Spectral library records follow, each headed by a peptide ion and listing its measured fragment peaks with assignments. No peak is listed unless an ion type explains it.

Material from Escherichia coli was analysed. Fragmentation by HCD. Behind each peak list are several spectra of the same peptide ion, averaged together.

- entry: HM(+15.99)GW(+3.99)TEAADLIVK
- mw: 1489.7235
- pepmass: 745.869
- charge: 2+
m/z                     Relative intensity [%]  ion
102.055                 8                       immonium E
110.072                 77                      immonium H
129.102                 54                      y1-H2O
130.086                 27                      y1-NH3
147.113                 61                      y1
159.091                 13                      immonium W
221.104                 29                      b2-CH4SO
228.171                 7                       y2-H2O
246.181                 56                      y2
285.102                 50                      b2
300.160                 4                       internal ADL
359.266                 12                      y3
417.166                 6                       b7++
472.350                 23                      y4
510.195                 20                      b9++
532.197                 6                       b4
566.738                 14                      b10++
587.376                 5                       y5
658.414                 8                       y6
713.870                 100                     precursor-CH4SO++
736.864                 18                      precursor-H2O++
737.371                 24                      precursor-H2O++ isotope
762.284                 6                       b6
858.488                 9                       y8
955.395                 11                      b9-CH4SO
959.550                 15                      y9
1019.382                35                      b9
1068.477                13                      b10-CH4SO
1132.470                30                      b10
1149.609                4                       y10
1181.565                14                      b11-CH4SO
1206.635                42                      y11
1245.562                21                      b11
1280.623                7                       b12-CH4SO
1289.672                9                       y12-CH4SO
1344.620                9                       b12
1353.669                10                      y12
END
Estimated probability: 99%

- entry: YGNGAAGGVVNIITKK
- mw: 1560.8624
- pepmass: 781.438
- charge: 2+
m/z                     Relative intensity [%]  ion
129.103                 28                      y1-H2O
130.087                 6                       y1-NH3
136.077                 49                      immonium Y
147.114                 15                      y1
221.094                 14                      b2
229.096                 6                       internal GNG
230.152                 16                      internal TK
243.111                 12                      internal NGA
275.210                 14                      y2
300.131                 9                       internal GNGA
335.137                 14                      b3
376.258                 33                      y3
392.158                 13                      b4
435.202                 11                      a5
445.187                 6                       b5-H2O
446.170                 22                      b5-NH3
463.196                 10                      b5
489.342                 25                      y4
516.225                 8                       b6-H2O
517.209                 15                      b6-NH3
534.235                 6                       b6
550.350                 9                       y11++
602.428                 7                       y5
614.379                 14                      y13++
671.401                 18                      y14++
699.911                 16                      y15++
716.475                 18                      y6
730.325                 6                       b9-NH3
772.440                 24                      precursor-H2O++
772.935                 33                      precursor-NH3++
815.543                 27                      y7
914.615                 9                       y8
971.631                 27                      y9
1028.654                100                     y10
1073.546                6                       b12
1099.692                96                      y11
1170.730                23                      y12
1227.750                20                      y13
END
Estimated probability: 99%

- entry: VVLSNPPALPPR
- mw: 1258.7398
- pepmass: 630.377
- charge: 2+
m/z                     Relative intensity [%]  ion
87.055                  20                      immonium N
158.093                 15                      y1-NH3
171.149                 85                      a2
175.119                 65                      y1
199.144                 80                      b2
255.145                 17                      y2-NH3
266.150                 14                      internal PPA
272.173                 40                      y2
325.702                 17                      y6++
352.198                 31                      y3-NH3
369.224                 48                      y3
374.230                 45                      y7++
650.398                 45                      y6
747.451                 100                     y7
861.499                 17                      y8
948.526                 27                      y9
1061.608                16                      y10
END
Estimated probability: 99%

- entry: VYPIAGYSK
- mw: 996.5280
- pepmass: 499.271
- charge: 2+
m/z                     Relative intensity [%]  ion
70.066                  56                      immonium P
72.081                  35                      immonium V
84.081                  6                       immonium K-NH3
86.097                  31                      immonium L/I
129.102                 10                      y1-H2O
130.086                 4                       y1-NH3
136.076                 100                     immonium Y
147.113                 7                       y1
183.149                 46                      internal PI-CO
211.144                 15                      internal PI
216.134                 4                       y2-H2O
234.145                 12                      y2
235.144                 71                      a2
263.139                 10                      b2
282.181                 6                       internal PIA
292.129                 2                       internal AGY
339.202                 6                       internal PIAG
368.205                 18                      y7++
379.161                 3                       internal AGYS
397.208                 5                       y3
454.229                 13                      y4
507.256                 2                       y5-H2O
525.266                 48                      y5
589.297                 3                       internal PIAGYS
638.350                 17                      y6
717.394                 2                       y7-H2O
735.403                 33                      y7
END
Estimated probability: 99%

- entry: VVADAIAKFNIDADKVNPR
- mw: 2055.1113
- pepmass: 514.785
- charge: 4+
m/z                     Relative intensity [%]  ion
143.119                 11                      internal VA-CO
171.115                 9                       internal VA
171.150                 100                     a2
175.120                 24                      y1
199.146                 31                      b2
200.141                 85                      internal AK
228.136                 17                      internal NI
244.131                 39                      internal DK
258.110                 45                      internal ADA
262.121                 9                       internal FN
272.174                 16                      y2
286.141                 8                       internal VAD
307.195                 10                      y5++
343.200                 9                       internal DKV
357.180                 10                      internal VADA
386.217                 21                      y3
400.229                 15                      y7++
457.741                 7                       y8++
485.287                 34                      y4
557.982                 11                      y15+++
558.309                 10                      y15+++ isotope
571.306                 9                       y10++
596.324                 9                       y16+++
613.383                 27                      y5
620.003                 19                      y17+++
644.840                 30                      y11++
708.888                 27                      y12++
728.409                 19                      y6
735.897                 7                       y13-NH3++
744.407                 49                      y13++
800.949                 10                      y14++
836.468                 9                       y15++
893.983                 8                       y16++
914.475                 41                      y8
1027.559                11                      y9
1141.605                15                      y10
1288.674                17                      y11
END
Estimated probability: 99%